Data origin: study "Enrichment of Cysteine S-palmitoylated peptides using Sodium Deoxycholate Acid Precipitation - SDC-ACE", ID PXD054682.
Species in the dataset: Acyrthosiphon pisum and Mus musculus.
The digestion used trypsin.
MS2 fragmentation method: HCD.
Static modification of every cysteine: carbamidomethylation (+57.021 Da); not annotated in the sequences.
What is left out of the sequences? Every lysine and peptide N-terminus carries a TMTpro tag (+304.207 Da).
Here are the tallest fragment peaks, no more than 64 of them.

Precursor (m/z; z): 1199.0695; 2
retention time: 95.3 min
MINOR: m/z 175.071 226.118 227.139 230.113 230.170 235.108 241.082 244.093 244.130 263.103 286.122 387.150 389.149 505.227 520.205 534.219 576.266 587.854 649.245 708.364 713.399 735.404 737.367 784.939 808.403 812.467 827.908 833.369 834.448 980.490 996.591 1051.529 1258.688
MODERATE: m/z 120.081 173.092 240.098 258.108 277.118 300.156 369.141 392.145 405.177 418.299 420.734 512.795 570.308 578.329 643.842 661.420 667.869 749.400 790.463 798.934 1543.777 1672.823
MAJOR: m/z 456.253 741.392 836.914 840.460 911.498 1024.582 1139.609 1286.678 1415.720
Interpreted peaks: 418.299 is b1; 578.329 is b2; 741.392 is b3; 840.460 is b4; 911.498 is b5; 1024.582 is b6; 1139.609 is b7; 1286.678 is b8; 1415.720 is b9; 1543.777 is b10; 1672.823 is b11; 175.071 is y2-18; 505.227 is y6-18; 576.266 is y7-18; 713.399 is a3; 812.467 is a4; 996.591 is a6; 1258.688 is a8; 173.092 is internal-AT; 226.118 is internal-ATA-18; 230.113 is internal-AAS; 235.108 is internal-DF-28; 240.098 is internal-EQ-18; 244.130 is internal-ATA; 258.108 is internal-EQ; 263.103 is internal-DF; 277.118 is internal-FE; 300.156 is internal-ALD; 369.141 is internal-EQE-18; 387.150 is internal-EQE; 389.149 is internal-QEM; 392.145 is internal-DFE; 405.177 is internal-FEQ; 520.205 is internal-DFEQ; 534.219 is internal-FEQE; 120.081 is immonium F
Leading candidate: LCYVALDFEQEMATAASSS
Est. probability: 99%
Other candidates: nothing close
Calculated monoisotopic mass: 2396.1201 Da; Error: +1.8 ppm; Matched intensity: 70%; Bonds covered: 11 of 18; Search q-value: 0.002; Specificity: one end was not made by the enzyme; Stretches of unproven order: M12-S19